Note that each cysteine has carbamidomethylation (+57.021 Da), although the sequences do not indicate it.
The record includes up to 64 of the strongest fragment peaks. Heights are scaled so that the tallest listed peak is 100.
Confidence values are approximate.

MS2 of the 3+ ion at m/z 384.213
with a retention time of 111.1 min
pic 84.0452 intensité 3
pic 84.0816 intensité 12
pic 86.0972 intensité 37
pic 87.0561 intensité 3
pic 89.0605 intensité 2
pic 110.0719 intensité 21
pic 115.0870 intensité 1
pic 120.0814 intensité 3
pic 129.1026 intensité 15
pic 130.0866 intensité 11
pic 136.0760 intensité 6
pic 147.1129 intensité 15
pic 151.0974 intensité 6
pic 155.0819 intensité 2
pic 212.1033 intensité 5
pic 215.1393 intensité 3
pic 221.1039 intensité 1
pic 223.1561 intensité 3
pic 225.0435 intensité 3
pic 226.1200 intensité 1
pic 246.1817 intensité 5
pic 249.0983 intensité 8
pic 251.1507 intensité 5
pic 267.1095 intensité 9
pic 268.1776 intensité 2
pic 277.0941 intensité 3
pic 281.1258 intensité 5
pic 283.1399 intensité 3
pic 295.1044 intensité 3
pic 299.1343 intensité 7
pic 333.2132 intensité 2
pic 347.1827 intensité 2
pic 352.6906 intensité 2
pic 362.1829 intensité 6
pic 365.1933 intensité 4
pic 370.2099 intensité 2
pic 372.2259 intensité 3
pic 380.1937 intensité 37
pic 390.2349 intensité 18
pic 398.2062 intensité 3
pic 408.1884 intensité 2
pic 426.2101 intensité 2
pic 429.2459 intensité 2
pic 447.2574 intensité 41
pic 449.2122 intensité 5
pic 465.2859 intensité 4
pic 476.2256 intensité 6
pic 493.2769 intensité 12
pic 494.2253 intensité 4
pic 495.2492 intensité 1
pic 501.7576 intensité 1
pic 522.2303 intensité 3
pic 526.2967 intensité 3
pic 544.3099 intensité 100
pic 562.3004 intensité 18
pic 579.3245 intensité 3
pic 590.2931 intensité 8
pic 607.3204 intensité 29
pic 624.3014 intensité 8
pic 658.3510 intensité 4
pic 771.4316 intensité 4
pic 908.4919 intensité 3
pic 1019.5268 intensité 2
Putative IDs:
* LEHLNPGGSVK, probability 99%
PTMs: none
Calculated mass: 1149.6142 Da
Intensity explained: 83%
Protein's organism: Helicobacter pylori
Residues the ladder does not order: L1-E2
Matched peaks: 84.0452 is E-18 immonium, 84.0816 is K-17 immonium, 86.0972 is L/I immonium, 87.0561 is N immonium, 110.0719 is H immonium, 129.1026 is y1-18, 130.0866 is y1-17, 147.1129 is y1, 155.0819 is internal PG, 212.1033 is internal NP, 215.1393 is a2, 223.1561 is internal HL-28, 246.1817 is y2, 249.0983 is internal EH-18, 251.1507 is internal HL, 267.1095 is internal EH, 299.1343 is internal PGGS, 333.2132 is y3, 352.6906 is b6^2+, 362.1829 is b3-18, 365.1933 is internal HLN, 372.2259 is y4-18, 380.1937 is b3, 390.2349 is y4, 398.2062 is internal PGGSV, 429.2459 is y5-18, 447.2574 is y5, 465.2859 is a4, 493.2769 is b4, 526.2967 is y6-18, 544.3099 is y6, 579.3245 is a5, 590.2931 is b5-17, 607.3204 is b5, 658.3510 is y7, 771.4316 is y8, 908.4919 is y9, 1019.5268 is y10-18

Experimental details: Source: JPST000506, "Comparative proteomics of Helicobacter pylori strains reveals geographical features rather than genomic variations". Recorded for this sample: organism: Helicobacter pylori. Digestion enzyme: trypsin.